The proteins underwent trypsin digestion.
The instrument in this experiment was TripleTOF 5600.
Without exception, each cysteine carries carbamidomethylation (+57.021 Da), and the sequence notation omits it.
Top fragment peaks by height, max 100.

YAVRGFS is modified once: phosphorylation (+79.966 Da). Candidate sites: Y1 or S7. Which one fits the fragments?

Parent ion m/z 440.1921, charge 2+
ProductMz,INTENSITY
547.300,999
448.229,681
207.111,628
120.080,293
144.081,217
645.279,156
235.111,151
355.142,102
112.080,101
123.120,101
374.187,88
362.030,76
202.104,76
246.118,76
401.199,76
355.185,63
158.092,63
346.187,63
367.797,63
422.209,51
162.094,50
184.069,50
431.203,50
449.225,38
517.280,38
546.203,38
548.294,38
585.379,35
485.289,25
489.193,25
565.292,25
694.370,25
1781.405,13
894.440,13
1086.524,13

Placement on S7 fits y4 at 546.203, y5 at 645.279 and b6 at 694.370; placement on Y1 does not. The site of modification is S7; the peptide is YAVRGFS(ph).

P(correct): 95%
Peak assignments: immonium F at 120.080, a2 at 207.111, b2 at 235.111, y4-H3PO4 at 448.229, y4 at 546.203, b5 at 547.300, y5 at 645.279, b6 at 694.370